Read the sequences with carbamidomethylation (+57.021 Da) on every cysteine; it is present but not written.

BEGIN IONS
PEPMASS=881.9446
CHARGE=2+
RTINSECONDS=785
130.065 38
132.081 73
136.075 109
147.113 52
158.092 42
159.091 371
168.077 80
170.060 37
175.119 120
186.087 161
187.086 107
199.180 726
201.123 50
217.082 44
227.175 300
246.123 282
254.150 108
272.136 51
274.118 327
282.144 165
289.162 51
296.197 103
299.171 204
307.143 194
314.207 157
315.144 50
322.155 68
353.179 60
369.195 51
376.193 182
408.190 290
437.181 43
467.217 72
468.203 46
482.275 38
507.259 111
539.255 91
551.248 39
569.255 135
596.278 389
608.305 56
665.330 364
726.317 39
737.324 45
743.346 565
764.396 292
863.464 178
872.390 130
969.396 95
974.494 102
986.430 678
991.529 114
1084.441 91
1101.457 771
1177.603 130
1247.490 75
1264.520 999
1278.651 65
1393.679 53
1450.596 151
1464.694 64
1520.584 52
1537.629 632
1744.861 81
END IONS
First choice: QGIADTWQVVGTVTCK
How sure: 0.99
Molecular formula: C76H123N21O25S
Monoisotopic mass: 1761.8720 Da
Share of listed intensity explained: 28%
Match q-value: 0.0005
Observed mass: 1761.875 Da
Matched peaks: 147.113 y1, 307.143 y2, 408.190 y3, 507.259 y4, 608.305 y5, 665.330 y6, 764.396 y7, 863.464 y8, 991.529 y9, 1177.603 y10, 1278.651 y11, 1393.679 y12, 186.087 b2, 299.171 b3, 974.494 y9-NH3, 168.077 b2-H2O, 282.144 b3-NH3, 353.179 b4-NH3, 569.255 b6-NH3, 158.092 a2, 159.091 imm. W

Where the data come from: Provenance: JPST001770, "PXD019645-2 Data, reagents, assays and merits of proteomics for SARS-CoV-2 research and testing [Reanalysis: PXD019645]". Digestion: trypsin. Acquisition instrument: Orbitrap Fusion Lumos.